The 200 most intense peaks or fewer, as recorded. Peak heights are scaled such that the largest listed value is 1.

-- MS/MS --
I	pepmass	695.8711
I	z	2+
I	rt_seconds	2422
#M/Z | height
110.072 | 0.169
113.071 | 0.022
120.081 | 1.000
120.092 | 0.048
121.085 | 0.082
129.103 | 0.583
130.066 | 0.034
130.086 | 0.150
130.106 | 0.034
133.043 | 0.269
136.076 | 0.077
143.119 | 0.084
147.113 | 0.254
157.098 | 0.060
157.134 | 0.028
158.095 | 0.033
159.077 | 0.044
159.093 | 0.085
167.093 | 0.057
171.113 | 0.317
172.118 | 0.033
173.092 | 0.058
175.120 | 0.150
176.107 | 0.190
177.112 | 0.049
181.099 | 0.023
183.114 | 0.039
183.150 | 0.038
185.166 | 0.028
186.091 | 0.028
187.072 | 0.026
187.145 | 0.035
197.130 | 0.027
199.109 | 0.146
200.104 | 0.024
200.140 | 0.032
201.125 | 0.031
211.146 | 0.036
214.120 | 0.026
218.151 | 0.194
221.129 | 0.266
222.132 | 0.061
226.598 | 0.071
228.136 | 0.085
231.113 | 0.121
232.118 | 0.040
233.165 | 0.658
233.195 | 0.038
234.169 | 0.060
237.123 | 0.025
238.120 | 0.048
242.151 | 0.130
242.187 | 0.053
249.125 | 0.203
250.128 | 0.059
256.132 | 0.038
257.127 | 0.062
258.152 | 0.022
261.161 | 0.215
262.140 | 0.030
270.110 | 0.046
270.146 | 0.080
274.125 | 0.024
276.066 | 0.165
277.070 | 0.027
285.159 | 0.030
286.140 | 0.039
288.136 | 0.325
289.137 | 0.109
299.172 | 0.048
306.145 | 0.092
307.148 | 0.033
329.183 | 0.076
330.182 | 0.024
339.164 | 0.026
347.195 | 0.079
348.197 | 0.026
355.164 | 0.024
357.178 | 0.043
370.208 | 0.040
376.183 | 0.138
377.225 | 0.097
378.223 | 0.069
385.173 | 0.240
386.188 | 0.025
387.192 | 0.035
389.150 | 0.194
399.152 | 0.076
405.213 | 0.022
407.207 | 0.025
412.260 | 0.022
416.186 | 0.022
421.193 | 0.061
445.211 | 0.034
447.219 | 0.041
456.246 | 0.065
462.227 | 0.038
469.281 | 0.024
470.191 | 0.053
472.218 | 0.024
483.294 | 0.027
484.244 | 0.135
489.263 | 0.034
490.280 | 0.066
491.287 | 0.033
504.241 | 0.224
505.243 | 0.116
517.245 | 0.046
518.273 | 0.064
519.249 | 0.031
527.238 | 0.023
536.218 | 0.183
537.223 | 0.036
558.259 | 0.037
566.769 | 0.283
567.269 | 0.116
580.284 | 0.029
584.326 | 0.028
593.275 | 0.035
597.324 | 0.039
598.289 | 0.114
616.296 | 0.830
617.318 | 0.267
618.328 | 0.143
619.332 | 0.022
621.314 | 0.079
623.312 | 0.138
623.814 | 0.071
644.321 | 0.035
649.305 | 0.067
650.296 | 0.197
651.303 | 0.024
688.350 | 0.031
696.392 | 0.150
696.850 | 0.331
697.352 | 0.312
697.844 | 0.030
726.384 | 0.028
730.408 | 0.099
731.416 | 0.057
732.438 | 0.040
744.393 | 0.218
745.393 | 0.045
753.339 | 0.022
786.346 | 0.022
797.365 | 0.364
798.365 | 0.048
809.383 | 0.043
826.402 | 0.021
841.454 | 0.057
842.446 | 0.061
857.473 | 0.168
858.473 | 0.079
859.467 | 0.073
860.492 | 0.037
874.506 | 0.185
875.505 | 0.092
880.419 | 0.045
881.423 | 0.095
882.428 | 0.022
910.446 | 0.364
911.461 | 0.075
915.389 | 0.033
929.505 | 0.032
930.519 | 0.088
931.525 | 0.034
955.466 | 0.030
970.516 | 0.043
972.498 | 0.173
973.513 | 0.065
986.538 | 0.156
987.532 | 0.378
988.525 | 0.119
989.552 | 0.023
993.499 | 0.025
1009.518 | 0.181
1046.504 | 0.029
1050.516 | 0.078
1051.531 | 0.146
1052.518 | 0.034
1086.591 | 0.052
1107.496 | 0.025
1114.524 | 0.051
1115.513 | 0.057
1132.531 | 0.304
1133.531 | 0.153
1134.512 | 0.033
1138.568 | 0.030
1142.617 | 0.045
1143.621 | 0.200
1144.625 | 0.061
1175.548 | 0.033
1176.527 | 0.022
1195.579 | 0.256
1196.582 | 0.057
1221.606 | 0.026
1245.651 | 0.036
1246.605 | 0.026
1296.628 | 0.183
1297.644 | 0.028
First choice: FTGVGAQILGANDK
P(correct): 99%
Lower-ranked matches: none
PTMs: none; Theoretical neutral mass: 1389.7252 Da; Precursor mass error: +1.7 ppm; Backbone bonds with an ion: 11 of 13; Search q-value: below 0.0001; Observed mass: 1389.728 Da; Order not fixed by the main ion series: F1-T2, A6-Q7
Fragment annotation: 120.081 (Imm-F); 121.085 (Imm-F isotope); 129.103 (y(1)-H2O); 130.086 (y(1)-NH3); 130.106 (y(1)-H2O isotope); 147.113 (y(1)); 214.120 (int. GVG); 221.129 (a(2)); 222.132 (a(2) isotope); 228.136 (int. VGA); 231.113 (b(2)-H2O); 232.118 (b(2)-H2O isotope); 242.151 (int. LGA); 249.125 (b(2)); 250.128 (b(2) isotope); 257.127 (int. GAQ); 262.140 (y(2)); 288.136 (b(3)-H2O); 289.137 (b(3)-H2O isotope); 306.145 (b(3)); 307.148 (b(3) isotope); 370.208 (int. GAQI); 376.183 (y(3)); 405.213 (b(4)); 447.219 (y(4)); 456.246 (y(9)-H2O++); 462.227 (b(5)); 504.241 (y(5)); 505.243 (y(5) isotope); 617.318 (y(6)); 730.408 (y(7)); 731.416 (y(7) isotope); 929.505 (y(9)); 986.538 (y(10)); 1142.617 (y(12))

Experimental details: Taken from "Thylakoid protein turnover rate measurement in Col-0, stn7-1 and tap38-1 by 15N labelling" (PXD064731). The origin of the sample is Arabidopsis thaliana. Sample details: strain: Col-0; genotype: wild type; treatment: 15N metabolic labelling. Cleavage enzyme: trypsin. Instrument: Orbitrap Exploris 240 (fragmentation by HCD).